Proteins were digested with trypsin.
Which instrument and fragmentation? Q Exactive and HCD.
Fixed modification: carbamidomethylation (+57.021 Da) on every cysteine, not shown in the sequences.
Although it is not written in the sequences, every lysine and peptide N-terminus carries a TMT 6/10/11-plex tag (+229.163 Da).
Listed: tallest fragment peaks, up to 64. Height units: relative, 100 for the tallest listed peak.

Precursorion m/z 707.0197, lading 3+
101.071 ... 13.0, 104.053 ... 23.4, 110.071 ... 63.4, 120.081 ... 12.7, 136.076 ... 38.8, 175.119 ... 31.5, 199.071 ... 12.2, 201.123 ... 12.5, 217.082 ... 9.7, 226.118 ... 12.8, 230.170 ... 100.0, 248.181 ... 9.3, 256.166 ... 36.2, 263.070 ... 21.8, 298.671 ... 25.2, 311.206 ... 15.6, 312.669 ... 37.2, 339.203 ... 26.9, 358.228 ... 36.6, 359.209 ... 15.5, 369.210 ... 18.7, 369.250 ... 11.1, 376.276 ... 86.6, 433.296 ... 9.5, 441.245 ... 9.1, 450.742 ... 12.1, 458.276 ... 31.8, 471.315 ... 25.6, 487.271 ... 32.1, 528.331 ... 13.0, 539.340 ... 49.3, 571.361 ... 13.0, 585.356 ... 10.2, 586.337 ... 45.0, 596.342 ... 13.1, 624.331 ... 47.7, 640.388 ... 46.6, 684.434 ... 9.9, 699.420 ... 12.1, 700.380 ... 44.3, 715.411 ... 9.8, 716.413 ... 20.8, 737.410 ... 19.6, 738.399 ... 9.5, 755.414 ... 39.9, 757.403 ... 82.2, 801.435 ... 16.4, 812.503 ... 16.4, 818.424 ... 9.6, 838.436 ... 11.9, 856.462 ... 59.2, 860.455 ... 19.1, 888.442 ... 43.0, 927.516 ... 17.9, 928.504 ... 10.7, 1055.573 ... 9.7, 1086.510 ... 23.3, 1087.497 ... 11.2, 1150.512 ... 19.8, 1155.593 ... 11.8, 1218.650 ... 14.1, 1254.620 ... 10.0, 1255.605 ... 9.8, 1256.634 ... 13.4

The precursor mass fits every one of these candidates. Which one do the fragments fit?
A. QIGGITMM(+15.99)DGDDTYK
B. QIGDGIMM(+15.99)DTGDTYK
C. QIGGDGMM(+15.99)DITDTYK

Answer: C

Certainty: 0.95
What each peak is: 230.170 tag ion, 376.276 y1, 757.403 b6, 856.462 y5, 539.340 y2, 640.388 y3, 700.380 b5, 888.442 b7, 755.414 y4, 136.076 imm. Y, 358.228 b1, 471.315 b2, 104.053 imm. M, 1086.510 b9-CH4SO, 263.070 internal M(+15.99)D, 1150.512 b9, 737.410 y4-H2O, 860.455 a7, 369.210 y4-H2O++, 101.071 imm. Q, 528.331 b3, 199.071 internal TD-H2O, 585.356 b4, 217.082 internal TD